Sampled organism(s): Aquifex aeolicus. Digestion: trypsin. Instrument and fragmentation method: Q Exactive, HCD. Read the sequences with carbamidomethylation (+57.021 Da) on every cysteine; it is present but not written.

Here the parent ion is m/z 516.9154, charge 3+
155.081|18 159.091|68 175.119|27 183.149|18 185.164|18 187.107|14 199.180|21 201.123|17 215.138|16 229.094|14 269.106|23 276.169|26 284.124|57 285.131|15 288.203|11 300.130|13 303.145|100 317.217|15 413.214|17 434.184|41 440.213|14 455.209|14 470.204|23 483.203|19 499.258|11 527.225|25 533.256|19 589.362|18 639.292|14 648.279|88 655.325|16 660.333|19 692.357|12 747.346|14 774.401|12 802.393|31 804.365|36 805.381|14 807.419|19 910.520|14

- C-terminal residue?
  Phenylalanine, F.

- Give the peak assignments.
  303.145 -> y2+, 648.279 -> y5+, 159.091 -> imm. W, 284.124 -> PGE internal, 434.184 -> y3+, 804.365 -> y7+, 802.393 -> b7+, 276.169 -> b2+, 527.225 -> PGEWG internal, 269.106 -> MH internal, 470.204 -> PGEW internal, 533.256 -> y4+, 483.203 -> DVMH internal, 155.081 -> PG internal, 413.214 -> b4-NH3+, 747.346 -> y6+

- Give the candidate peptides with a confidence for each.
  * FKPGEWGVDVMHF, secure

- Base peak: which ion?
  The ion y2+ accounts for m/z 303.145: the last 2 residues (HF), charge 1+.